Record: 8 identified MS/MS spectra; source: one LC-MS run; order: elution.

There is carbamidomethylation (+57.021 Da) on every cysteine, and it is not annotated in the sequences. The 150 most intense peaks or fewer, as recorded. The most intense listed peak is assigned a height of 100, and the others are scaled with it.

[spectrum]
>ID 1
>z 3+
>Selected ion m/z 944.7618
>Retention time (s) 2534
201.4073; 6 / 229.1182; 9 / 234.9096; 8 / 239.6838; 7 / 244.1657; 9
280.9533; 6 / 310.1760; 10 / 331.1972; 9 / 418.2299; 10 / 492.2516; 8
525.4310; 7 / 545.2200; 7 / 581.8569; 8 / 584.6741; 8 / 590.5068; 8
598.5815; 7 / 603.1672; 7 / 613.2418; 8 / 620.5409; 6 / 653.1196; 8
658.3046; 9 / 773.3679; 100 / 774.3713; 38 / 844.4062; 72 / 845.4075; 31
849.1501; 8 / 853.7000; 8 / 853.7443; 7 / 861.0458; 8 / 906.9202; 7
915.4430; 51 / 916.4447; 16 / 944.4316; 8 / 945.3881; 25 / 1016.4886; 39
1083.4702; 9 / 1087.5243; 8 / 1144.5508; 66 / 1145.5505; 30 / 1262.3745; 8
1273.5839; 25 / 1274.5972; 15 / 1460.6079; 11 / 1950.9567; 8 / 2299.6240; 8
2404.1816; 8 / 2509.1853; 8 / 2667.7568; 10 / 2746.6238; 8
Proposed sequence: IKDDGETNANDEASVEGATAAPEESSPK (0.90)
Cleavages seen: 12 of 27; Precursor neutral mass: 2831.264 Da
Assigned peaks: [(229.1182, "int(VE)"), (244.1657, "y2"), (331.1972, "y3"), (418.2299, "y4"), (658.3046, "b6"), (773.3679, "y7"), (774.3713, "y7 M+1"), (844.4062, "y8"), (845.4075, "y8 M+1"), (915.4430, "y9"), (916.4447, "y9 M+1"), (1016.4886, "y10"), (1087.5243, "y11"), (1144.5508, "y12"), (1145.5505, "y12 M+1"), (1273.5839, "y13"), (1274.5972, "y13 M+1"), (1460.6079, "b14")]

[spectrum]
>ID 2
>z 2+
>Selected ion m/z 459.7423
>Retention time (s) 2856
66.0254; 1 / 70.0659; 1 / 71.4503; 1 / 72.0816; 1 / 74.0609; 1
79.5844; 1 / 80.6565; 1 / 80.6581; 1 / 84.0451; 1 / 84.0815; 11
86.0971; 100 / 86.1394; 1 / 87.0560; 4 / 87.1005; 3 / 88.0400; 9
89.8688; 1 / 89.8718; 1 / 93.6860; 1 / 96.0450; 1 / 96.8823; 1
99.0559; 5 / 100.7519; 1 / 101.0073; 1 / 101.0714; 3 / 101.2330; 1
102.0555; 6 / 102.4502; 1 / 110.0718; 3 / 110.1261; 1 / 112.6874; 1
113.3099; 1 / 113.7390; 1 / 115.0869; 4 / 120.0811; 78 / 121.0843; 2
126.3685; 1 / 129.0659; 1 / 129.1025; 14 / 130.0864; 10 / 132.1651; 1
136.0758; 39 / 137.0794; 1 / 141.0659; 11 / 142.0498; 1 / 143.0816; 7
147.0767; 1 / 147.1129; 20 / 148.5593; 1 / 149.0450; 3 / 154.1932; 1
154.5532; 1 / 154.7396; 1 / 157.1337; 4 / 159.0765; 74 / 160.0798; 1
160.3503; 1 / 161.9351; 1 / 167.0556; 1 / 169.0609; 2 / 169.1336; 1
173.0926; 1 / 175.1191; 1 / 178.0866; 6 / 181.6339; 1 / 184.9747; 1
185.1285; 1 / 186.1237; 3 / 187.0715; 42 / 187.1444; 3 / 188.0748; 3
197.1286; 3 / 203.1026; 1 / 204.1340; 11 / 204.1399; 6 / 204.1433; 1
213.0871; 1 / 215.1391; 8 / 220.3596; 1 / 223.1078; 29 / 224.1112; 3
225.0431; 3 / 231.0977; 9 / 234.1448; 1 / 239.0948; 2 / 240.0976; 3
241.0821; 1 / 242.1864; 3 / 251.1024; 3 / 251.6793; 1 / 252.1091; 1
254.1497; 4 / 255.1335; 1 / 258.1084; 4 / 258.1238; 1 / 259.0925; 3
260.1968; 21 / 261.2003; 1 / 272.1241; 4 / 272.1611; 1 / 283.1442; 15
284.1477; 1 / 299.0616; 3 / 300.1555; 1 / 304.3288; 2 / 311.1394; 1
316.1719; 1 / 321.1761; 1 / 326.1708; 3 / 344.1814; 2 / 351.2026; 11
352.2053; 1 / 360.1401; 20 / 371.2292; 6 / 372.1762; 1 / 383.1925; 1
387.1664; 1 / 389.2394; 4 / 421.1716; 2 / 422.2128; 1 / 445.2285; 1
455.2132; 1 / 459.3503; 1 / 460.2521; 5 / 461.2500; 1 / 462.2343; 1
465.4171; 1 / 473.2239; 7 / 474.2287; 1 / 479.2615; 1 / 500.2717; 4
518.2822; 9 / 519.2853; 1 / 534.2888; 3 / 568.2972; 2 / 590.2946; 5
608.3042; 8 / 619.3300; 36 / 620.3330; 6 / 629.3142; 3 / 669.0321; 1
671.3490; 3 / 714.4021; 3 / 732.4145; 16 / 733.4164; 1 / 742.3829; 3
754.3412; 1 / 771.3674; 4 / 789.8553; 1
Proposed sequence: DALTEEIK (0.99)
Cleavages seen: 6 of 7; Precursor neutral mass: 917.470 Da
Assigned peaks: [(74.0609, "imm T"), (84.0451, "imm E-H2O"), (84.0815, "imm K-NH3"), (86.0971, "imm L/I"), (87.1005, "imm L/I M+1"), (88.0400, "a1"), (102.0555, "imm E"), (129.1025, "y1-H2O"), (130.0864, "y1-NH3"), (147.1129, "y1"), (157.1337, "int(AL-CO)"), (159.0765, "a2"), (160.0798, "a2 M+1"), (169.0609, "b2-H2O"), (185.1285, "int(AL)"), (187.0715, "b2"), (187.1444, "int(LT-CO)"), (188.0748, "b2 M+1"), (197.1286, "int(LT-H2O)"), (203.1026, "int(TE-CO)"), (213.0871, "int(TE-H2O)"), (215.1391, "int(LT)"), (231.0977, "int(TE)"), (241.0821, "int(EE-H2O)"), (242.1864, "y2-H2O"), (259.0925, "int(EE)"), (260.1968, "y2"), (261.2003, "y2 M+1"), (272.1611, "a3"), (300.1555, "b3"), (326.1708, "int(LTE-H2O)"), (344.1814, "int(LTE)"), (360.1401, "int(TEE)"), (371.2292, "y3-H2O"), (372.1762, "int(EEI)"), (383.1925, "b4-H2O"), (389.2394, "y3"), (473.2239, "int(LTEE)"), (474.2287, "int(LTEE) M+1"), (500.2717, "y4-H2O"), (518.2822, "y4"), (519.2853, "y4 M+1"), (619.3300, "y5"), (620.3330, "y5 M+1"), (714.4021, "y6-H2O"), (732.4145, "y6"), (733.4164, "y6 M+1")]

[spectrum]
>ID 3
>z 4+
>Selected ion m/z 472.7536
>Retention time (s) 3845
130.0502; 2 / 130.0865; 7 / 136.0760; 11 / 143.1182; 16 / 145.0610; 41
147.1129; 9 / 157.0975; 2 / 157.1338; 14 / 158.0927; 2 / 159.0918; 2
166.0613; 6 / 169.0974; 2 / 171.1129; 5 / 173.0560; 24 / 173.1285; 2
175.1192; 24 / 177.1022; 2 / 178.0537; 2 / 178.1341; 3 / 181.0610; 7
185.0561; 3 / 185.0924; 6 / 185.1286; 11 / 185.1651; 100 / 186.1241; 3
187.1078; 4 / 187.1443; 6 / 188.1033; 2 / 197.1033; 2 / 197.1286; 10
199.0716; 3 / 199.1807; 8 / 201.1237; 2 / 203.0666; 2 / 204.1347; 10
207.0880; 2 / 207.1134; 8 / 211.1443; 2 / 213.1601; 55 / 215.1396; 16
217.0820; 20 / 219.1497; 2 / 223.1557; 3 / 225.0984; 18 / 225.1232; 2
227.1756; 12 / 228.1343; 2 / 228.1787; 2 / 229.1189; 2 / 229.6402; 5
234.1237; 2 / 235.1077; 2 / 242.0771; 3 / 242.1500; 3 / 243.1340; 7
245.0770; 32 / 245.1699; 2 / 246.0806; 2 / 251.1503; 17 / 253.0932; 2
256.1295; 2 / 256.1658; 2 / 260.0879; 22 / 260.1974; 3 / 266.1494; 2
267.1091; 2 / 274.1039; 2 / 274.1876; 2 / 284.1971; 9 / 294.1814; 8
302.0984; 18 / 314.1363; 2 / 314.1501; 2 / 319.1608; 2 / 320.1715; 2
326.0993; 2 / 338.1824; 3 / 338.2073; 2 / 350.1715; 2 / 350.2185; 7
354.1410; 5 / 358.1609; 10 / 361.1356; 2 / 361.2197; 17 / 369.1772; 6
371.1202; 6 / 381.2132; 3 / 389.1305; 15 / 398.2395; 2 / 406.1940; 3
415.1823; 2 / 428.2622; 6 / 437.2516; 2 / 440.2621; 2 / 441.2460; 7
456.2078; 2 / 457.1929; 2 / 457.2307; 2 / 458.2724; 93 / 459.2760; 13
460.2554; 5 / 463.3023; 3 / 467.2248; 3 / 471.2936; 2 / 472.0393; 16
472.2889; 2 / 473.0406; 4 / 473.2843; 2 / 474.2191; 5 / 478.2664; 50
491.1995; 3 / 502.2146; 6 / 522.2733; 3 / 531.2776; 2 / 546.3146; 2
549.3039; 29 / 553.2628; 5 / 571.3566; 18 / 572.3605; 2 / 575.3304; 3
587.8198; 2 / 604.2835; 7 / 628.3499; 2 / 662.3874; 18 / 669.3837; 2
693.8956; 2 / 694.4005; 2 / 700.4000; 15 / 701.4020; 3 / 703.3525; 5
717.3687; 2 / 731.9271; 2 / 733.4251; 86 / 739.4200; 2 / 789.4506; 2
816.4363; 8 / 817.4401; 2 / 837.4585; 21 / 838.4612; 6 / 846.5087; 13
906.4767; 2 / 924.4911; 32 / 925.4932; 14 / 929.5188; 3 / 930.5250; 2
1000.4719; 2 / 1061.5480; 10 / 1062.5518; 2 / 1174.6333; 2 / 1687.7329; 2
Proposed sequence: SGDEILVLHSHELPSVR (0.99)
Cleavages seen: 14 of 16; Precursor neutral mass: 1886.985 Da
Assigned peaks: [(145.0610, "b2"), (158.0927, "y1-NH3"), (175.1192, "y1"), (229.6402, "y4(2+)"), (242.0771, "b3-H2O"), (260.0879, "b3"), (274.1876, "y2"), (302.0984, "int(GDE)"), (320.1715, "int(LHS-H2O)"), (338.1824, "int(LHS)"), (350.2185, "int(VLH)"), (354.1410, "int(SHE)"), (358.1609, "int(DEI)"), (361.1356, "a4"), (361.2197, "y3"), (371.1202, "b4-H2O"), (389.1305, "b4"), (415.1823, "int(GDEI)"), (437.2516, "int(VLHS)"), (440.2621, "y4-H2O"), (441.2460, "y4-NH3"), (458.2724, "y4"), (459.2760, "y4 M+1"), (463.3023, "int(LVLH)"), (467.2248, "int(SHEL)"), (474.2191, "a5"), (491.1995, "int(HSHE)"), (502.2146, "b5"), (522.2733, "y9-H2O(2+)"), (531.2776, "y9(2+)"), (571.3566, "y5"), (572.3605, "y5 M+1"), (587.8198, "y10(2+)"), (628.3499, "y11-H2O(2+)"), (693.8956, "y12(2+)"), (694.4005, "y12(2+) M+1"), (700.4000, "y6"), (701.4020, "y6 M+1"), (837.4585, "y7"), (838.4612, "y7 M+1"), (906.4767, "y8-H2O"), (924.4911, "y8"), (925.4932, "y8 M+1"), (1061.5480, "y9"), (1062.5518, "y9 M+1"), (1174.6333, "y10")]

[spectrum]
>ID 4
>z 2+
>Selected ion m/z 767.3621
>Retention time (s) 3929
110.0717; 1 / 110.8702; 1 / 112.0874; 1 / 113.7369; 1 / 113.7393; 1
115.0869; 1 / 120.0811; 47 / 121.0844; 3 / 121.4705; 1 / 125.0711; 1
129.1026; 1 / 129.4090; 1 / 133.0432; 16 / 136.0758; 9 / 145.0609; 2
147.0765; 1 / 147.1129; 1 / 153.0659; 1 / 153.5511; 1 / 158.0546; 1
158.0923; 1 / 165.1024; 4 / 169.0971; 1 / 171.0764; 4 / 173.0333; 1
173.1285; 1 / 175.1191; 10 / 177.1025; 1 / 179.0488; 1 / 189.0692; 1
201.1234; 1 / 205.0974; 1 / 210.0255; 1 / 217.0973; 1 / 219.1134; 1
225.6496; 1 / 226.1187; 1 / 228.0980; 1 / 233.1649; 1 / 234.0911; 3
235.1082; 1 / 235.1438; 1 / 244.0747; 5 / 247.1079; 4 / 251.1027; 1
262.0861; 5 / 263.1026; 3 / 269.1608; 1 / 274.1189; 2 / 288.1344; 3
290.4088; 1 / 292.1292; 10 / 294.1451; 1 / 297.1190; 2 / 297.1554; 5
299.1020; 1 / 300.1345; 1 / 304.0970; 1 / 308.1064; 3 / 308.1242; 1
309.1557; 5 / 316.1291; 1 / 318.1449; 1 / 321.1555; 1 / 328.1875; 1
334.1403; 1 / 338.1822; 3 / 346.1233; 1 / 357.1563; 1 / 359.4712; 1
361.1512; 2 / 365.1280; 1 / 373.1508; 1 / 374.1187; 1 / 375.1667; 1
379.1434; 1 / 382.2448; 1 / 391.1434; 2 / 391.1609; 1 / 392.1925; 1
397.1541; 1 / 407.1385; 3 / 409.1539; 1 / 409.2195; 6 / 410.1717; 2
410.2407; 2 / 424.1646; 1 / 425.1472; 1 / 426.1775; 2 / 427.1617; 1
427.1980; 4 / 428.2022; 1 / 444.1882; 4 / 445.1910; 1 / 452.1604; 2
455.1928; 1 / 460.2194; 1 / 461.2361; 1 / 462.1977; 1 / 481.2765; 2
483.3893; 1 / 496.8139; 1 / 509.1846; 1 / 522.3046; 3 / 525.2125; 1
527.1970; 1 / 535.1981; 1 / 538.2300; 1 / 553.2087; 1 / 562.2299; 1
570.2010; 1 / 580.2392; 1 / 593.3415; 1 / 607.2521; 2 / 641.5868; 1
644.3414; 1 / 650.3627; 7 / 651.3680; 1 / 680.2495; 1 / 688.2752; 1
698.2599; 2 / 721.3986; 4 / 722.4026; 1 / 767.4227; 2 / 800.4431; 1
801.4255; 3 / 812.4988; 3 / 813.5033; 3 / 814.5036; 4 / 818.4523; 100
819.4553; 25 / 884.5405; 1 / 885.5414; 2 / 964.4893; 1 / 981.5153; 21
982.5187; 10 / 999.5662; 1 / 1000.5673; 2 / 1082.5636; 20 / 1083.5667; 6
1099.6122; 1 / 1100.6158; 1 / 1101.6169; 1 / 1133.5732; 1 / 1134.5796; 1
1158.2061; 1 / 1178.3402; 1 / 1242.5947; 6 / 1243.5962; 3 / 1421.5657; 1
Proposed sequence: SGFCTYPAGAIAYR (0.99)
Cleavages seen: 12 of 13; Precursor neutral mass: 1532.710 Da
Assigned peaks: [(112.0874, "imm R-NH3"), (120.0811, "imm F"), (121.0844, "imm F M+1"), (133.0432, "imm C(cam)"), (136.0758, "imm Y"), (145.0609, "b2"), (158.0923, "y1-NH3"), (169.0971, "int(PA)"), (175.1191, "y1"), (177.1025, "int(GF-CO)"), (205.0974, "int(GF)"), (226.1187, "int(PAG)"), (234.0911, "int(CT-CO)"), (235.1082, "int(AY)"), (244.0747, "int(CT-H2O)"), (262.0861, "int(CT)"), (274.1189, "b3-H2O"), (292.1292, "b3"), (297.1554, "int(PAGA)"), (308.1064, "int(FC)"), (321.1555, "y2-NH3"), (338.1822, "y2"), (365.1280, "int(GFC)"), (391.1434, "int(FCT-H2O)"), (392.1925, "y3-NH3"), (407.1385, "int(CTY-H2O)"), (409.1539, "int(FCT)"), (409.2195, "y3"), (410.2407, "int(PAGAI)"), (424.1646, "a4"), (425.1472, "int(CTY)"), (452.1604, "b4"), (481.2765, "int(PAGAIA)"), (522.3046, "y4"), (525.2125, "a5"), (535.1981, "b5-H2O"), (553.2087, "b5"), (593.3415, "y5"), (650.3627, "y6"), (651.3680, "y6 M+1"), (698.2599, "b6-H2O"), (721.3986, "y7"), (722.4026, "y7 M+1"), (801.4255, "y8-NH3"), (818.4523, "y8"), (819.4553, "y8 M+1"), (964.4893, "y9-NH3"), (981.5153, "y9"), (982.5187, "y9 M+1"), (1082.5636, "y10"), (1083.5667, "y10 M+1"), (1242.5947, "y11"), (1243.5962, "y11 M+1")]

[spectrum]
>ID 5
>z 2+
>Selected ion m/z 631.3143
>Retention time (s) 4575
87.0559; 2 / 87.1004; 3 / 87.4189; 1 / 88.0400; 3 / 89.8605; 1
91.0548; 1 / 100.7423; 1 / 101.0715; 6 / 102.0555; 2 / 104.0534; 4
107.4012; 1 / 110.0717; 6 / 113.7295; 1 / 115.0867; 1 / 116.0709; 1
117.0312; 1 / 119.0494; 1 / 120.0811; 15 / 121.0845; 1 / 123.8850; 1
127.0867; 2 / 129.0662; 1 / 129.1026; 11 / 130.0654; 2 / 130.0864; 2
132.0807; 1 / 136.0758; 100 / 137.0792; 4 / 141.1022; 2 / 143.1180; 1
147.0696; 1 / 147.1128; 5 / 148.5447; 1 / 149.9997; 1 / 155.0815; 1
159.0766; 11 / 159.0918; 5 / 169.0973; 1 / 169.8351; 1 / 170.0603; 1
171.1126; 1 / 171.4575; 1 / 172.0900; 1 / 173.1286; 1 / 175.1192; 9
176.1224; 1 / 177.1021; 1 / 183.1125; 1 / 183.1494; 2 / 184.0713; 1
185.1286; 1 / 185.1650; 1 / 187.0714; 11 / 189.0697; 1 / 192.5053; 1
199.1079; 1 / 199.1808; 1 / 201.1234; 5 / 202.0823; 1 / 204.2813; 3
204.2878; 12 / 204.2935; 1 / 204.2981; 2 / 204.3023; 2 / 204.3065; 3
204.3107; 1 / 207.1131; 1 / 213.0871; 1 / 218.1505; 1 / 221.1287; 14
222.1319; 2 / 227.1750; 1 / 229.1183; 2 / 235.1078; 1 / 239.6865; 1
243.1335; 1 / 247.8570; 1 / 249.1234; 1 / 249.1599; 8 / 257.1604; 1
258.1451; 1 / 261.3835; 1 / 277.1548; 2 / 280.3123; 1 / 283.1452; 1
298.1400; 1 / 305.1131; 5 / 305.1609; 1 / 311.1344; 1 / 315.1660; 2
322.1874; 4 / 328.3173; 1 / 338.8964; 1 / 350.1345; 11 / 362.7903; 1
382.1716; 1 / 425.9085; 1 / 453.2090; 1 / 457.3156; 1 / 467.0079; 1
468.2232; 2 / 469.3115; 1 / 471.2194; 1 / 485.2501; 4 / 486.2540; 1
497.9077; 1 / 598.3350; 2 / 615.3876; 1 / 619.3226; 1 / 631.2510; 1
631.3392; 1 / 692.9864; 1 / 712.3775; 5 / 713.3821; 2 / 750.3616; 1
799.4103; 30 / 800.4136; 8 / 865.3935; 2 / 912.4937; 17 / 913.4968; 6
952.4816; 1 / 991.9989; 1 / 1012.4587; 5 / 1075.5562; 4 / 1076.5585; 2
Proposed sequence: DAYLSNIYFR (0.99)
Cleavages seen: 8 of 9; Precursor neutral mass: 1260.614 Da
Assigned peaks: [(87.0559, "imm N"), (88.0400, "a1"), (120.0811, "imm F"), (121.0845, "imm F M+1"), (136.0758, "imm Y"), (137.0792, "imm Y M+1"), (159.0766, "a2"), (173.1286, "int(LS-CO)"), (175.1192, "y1"), (176.1224, "y1 M+1"), (183.1125, "int(LS-H2O)"), (184.0713, "int(SN-H2O)"), (187.0714, "b2"), (201.1234, "int(LS)"), (202.0823, "int(SN)"), (207.1131, "int(AY-CO)"), (235.1078, "int(AY)"), (249.1599, "int(YL-CO)"), (277.1548, "int(YL)"), (305.1609, "y2-NH3"), (315.1660, "int(LSN)"), (322.1874, "y2"), (350.1345, "b3"), (468.2232, "y3-NH3"), (485.2501, "y3"), (486.2540, "y3 M+1"), (598.3350, "y4"), (712.3775, "y5"), (713.3821, "y5 M+1"), (799.4103, "y6"), (800.4136, "y6 M+1"), (912.4937, "y7"), (913.4968, "y7 M+1"), (1075.5562, "y8"), (1076.5585, "y8 M+1")]

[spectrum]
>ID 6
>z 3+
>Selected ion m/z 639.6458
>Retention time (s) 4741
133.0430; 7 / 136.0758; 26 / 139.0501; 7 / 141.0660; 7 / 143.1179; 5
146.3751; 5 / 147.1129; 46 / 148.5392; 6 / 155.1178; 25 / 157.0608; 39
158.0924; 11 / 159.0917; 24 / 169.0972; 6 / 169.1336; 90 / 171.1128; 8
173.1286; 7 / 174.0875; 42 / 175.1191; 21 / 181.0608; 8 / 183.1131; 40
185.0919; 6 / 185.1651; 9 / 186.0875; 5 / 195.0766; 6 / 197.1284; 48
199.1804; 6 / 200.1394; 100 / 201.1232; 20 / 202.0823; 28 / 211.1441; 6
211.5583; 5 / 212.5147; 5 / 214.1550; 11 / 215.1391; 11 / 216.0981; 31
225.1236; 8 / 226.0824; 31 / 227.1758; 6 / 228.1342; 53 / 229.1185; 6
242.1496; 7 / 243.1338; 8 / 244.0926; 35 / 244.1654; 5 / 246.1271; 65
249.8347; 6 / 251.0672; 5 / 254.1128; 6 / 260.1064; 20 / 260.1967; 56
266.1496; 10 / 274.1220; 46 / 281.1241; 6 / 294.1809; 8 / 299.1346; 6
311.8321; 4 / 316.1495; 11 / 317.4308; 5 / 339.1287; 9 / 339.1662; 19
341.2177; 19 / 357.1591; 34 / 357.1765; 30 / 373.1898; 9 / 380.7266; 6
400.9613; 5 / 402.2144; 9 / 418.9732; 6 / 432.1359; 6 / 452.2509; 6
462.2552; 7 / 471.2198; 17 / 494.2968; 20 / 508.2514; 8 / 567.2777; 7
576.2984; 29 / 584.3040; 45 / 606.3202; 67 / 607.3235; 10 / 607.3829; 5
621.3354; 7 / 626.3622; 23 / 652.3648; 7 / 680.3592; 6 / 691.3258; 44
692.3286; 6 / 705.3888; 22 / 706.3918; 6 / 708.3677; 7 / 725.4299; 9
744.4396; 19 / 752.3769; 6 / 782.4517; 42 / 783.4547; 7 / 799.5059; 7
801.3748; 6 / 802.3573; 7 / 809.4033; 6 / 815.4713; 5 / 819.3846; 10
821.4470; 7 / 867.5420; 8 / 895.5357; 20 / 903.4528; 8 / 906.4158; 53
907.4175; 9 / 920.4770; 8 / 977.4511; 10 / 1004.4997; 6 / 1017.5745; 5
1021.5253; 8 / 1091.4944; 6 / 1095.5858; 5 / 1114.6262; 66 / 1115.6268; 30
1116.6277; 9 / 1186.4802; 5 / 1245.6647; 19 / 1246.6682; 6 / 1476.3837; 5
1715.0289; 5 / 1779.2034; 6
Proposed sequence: NLENLLENASQDNSDLK (0.99)
Cleavages seen: 13 of 16; Precursor neutral mass: 1915.916 Da
Assigned peaks: [(147.1129, "y1"), (200.1394, "a2"), (228.1342, "b2"), (260.1967, "y2"), (316.1495, "int(SDL)"), (339.1662, "b3-H2O"), (341.2177, "int(NLL)"), (357.1765, "b3"), (432.1359, "int(DNSD)"), (462.2552, "y4"), (471.2198, "b4"), (567.2777, "b5-NH3"), (576.2984, "y5"), (584.3040, "b5"), (680.3592, "b6-NH3"), (691.3258, "y6"), (692.3286, "y6 M+1"), (801.3748, "y7-H2O"), (802.3573, "y7-NH3"), (809.4033, "b7-NH3"), (819.3846, "y7"), (906.4158, "y8"), (907.4175, "y8 M+1"), (977.4511, "y9"), (1091.4944, "y10")]

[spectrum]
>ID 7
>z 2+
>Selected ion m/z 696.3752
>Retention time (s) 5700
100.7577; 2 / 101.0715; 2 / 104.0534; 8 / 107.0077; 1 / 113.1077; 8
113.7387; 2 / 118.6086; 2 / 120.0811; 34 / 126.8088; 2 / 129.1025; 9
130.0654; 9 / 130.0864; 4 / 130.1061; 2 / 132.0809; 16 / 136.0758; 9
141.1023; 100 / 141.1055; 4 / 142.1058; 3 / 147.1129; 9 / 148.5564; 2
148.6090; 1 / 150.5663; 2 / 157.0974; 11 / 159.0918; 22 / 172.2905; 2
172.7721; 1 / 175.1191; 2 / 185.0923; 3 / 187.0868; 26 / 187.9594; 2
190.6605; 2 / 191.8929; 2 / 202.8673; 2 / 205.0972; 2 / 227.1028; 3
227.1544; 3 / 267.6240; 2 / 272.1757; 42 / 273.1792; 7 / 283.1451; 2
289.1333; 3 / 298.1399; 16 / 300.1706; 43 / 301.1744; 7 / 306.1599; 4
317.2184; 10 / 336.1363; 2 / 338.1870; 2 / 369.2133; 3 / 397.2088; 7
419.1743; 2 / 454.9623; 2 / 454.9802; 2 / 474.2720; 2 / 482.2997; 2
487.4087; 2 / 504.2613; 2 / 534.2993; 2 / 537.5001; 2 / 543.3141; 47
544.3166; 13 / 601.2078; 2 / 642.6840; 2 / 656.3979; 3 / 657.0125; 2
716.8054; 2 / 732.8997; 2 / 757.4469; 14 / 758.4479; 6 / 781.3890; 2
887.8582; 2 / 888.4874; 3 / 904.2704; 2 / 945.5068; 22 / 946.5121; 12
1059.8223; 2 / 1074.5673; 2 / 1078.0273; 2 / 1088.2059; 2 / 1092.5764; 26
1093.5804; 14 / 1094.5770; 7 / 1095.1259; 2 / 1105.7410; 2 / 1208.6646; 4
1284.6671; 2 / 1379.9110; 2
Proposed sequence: LWFGMTLPEAVK (0.99)
Cleavages seen: 8 of 11; Precursor neutral mass: 1390.736 Da
Assigned peaks: [(104.0534, "imm M"), (120.0811, "imm F"), (129.1025, "y1-H2O"), (130.0864, "y1-NH3"), (130.1061, "y1-H2O M+1"), (147.1129, "y1"), (159.0918, "imm W"), (205.0972, "int(FG)"), (227.1028, "int(PE)"), (272.1757, "a2"), (273.1792, "a2 M+1"), (298.1399, "int(PEA)"), (300.1706, "b2"), (301.1744, "b2 M+1"), (317.2184, "y3"), (336.1363, "int(FGM)"), (397.2088, "int(PEAV)"), (504.2613, "b4"), (543.3141, "y5"), (544.3166, "y5 M+1"), (656.3979, "y6"), (757.4469, "y7"), (758.4479, "y7 M+1"), (888.4874, "y8"), (945.5068, "y9"), (946.5121, "y9 M+1"), (1074.5673, "y10-H2O"), (1092.5764, "y10"), (1093.5804, "y10 M+1"), (1094.5770, "y10 M+2")]

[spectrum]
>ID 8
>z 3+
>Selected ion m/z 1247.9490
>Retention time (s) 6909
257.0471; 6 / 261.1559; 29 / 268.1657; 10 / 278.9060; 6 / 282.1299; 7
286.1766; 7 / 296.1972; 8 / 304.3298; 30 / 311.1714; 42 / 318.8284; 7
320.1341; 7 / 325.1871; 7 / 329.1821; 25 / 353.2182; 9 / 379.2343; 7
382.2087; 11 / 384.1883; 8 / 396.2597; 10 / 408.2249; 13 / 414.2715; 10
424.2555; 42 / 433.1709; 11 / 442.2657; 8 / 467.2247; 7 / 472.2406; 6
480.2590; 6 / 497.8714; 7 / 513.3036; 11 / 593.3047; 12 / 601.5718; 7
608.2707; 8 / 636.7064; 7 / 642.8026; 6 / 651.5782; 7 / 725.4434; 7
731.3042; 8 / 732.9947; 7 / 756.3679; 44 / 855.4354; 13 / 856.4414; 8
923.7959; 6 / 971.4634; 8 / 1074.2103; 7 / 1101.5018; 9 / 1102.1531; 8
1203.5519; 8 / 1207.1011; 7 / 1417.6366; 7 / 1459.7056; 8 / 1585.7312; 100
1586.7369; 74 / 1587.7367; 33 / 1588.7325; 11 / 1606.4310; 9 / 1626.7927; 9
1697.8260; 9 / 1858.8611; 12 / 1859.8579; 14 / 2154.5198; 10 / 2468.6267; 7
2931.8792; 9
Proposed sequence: GVATLADYTAINAAIGHMISSVPASQTMDVYNAFNK (0.90)
Cleavages seen: 12 of 35; Precursor neutral mass: 3740.825 Da
Assigned peaks: [(261.1559, "y2"), (268.1657, "int(VPA)"), (286.1766, "int(ATL)"), (311.1714, "b4-H2O"), (329.1821, "b4"), (384.1883, "int(PASQ)"), (408.2249, "y3"), (414.2715, "a5"), (424.2555, "b5-H2O"), (442.2657, "b5"), (513.3036, "b6"), (593.3047, "y5"), (756.3679, "y6"), (855.4354, "y7"), (856.4414, "y7 M+1"), (1101.5018, "y9"), (1417.6366, "y12"), (1585.7312, "y14"), (1586.7369, "y14 M+1"), (1587.7367, "y14 M+2"), (1588.7325, "y14 M+3"), (1858.8611, "y17"), (1859.8579, "y17 M+1")]

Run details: Peptides were produced with trypsin as the protease. Note that the instrument was Q Exactive.